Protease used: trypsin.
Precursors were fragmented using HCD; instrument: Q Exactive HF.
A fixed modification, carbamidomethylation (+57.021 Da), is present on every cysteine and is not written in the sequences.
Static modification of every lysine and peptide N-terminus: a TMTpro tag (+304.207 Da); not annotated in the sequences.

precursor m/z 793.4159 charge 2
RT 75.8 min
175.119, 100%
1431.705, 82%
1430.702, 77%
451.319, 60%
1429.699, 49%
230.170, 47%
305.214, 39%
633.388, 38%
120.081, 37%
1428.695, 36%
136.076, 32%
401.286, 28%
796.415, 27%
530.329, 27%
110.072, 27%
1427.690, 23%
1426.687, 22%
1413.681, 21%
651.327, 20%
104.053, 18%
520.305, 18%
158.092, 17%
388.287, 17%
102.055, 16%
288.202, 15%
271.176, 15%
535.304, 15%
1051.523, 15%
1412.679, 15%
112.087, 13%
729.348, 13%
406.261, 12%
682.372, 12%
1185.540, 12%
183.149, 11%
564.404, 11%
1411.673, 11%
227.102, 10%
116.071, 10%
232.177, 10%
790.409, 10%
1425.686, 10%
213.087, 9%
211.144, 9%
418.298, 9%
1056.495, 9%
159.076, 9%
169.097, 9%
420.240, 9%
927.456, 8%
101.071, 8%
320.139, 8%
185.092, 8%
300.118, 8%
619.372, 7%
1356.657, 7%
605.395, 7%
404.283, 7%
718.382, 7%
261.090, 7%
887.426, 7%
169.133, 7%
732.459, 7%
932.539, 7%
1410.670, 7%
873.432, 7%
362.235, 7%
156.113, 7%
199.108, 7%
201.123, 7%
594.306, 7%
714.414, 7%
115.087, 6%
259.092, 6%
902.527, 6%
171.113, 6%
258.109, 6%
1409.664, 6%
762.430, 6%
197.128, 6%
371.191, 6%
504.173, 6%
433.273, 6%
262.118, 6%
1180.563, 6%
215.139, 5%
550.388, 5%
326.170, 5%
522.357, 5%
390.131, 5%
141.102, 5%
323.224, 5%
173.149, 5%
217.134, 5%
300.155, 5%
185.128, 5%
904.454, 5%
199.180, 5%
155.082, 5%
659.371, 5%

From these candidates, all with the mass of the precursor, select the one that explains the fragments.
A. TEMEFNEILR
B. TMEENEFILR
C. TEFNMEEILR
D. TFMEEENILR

C, that is, TEFNMEEILR. The b and y ion matches total 10 for A, 6 for B, 16 for C and 6 for D.

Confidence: 99%
Peak assignments: 175.119 -> y1, 305.214 -> cleaved tag, 120.081 -> Imm-F, 401.286 -> y3, 796.415 -> b4, 530.329 -> y4, 104.053 -> Imm-M, 158.092 -> y1-17, 102.055 -> Imm-E, 288.202 -> y2, 271.176 -> y2-17, 535.304 -> b2, 1051.523 -> y8, 112.087 -> Imm-R-17, 406.261 -> b1, 682.372 -> b3, 1185.540 -> b7, 790.409 -> y6, 1056.495 -> b6, 927.456 -> b5, 887.426 -> y7-17, 504.173 -> int NMEE, 1180.563 -> y9, 390.131 -> int MEE, 904.454 -> y7, 659.371 -> y5